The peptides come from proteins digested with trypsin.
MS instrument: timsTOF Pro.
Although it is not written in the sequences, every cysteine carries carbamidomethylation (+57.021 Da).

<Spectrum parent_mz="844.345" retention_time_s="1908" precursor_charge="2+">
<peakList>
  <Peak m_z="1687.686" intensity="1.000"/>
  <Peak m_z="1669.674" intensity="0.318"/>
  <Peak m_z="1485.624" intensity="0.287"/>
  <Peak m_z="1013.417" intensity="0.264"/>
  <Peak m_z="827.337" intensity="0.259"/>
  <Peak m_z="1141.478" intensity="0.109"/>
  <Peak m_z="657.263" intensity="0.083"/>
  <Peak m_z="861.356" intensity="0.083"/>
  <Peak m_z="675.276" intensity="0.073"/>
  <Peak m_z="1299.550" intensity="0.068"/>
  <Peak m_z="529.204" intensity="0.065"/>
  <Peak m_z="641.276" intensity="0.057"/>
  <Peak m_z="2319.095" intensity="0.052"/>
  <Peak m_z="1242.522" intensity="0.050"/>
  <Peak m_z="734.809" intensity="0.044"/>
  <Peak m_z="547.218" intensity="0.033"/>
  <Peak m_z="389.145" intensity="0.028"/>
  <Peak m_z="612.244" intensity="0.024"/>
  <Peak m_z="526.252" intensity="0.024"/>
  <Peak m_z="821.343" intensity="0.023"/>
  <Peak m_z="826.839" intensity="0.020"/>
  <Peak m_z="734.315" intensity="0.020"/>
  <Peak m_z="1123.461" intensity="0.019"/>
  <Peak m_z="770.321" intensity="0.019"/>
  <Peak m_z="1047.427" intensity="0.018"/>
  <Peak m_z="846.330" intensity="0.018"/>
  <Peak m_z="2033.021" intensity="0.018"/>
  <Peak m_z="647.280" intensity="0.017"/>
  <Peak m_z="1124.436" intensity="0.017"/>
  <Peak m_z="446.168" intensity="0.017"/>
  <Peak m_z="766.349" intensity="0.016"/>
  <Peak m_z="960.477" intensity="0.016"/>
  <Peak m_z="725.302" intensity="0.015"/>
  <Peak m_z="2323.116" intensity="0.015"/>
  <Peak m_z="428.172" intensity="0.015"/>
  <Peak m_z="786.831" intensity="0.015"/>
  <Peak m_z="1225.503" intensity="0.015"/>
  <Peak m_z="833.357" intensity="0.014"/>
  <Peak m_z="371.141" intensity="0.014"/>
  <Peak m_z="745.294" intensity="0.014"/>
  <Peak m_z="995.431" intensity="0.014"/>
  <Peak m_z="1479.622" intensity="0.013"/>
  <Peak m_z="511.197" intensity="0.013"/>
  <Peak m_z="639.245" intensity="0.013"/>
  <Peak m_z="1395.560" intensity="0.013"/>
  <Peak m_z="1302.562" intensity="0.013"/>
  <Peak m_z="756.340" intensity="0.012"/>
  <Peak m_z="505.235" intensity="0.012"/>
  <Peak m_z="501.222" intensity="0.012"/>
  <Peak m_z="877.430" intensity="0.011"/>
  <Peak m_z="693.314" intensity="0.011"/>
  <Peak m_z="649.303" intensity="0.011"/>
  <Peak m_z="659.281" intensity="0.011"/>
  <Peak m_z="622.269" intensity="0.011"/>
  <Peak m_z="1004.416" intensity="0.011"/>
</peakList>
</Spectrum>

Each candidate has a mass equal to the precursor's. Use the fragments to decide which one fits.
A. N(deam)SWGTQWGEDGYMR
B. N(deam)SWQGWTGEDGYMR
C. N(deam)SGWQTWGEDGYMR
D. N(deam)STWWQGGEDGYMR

It's A: N(deam)SWGTQWGEDGYMR.

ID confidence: very strong
Ion assignments:
371.141 → b3-H2O+
389.145 → b3+
446.168 → b4+
526.252 → y4+
529.204 → b5-H2O+
547.218 → b5+
641.276 → y5+
647.280 → a6+
657.263 → b6-H2O+
675.276 → b6+
734.315 → y12-H2O++
734.809 → y12-NH3++
770.321 → y6+
786.831 → y13++
827.337 → y7+
833.357 → a7+
861.356 → b7+
1013.417 → y8+
1047.427 → b9+
1123.461 → y9-H2O+
1124.436 → y9-NH3+
1141.478 → y9+
1225.503 → y10-NH3+
1242.522 → y10+
1299.550 → y11+
1485.624 → y12+
1687.686 → p+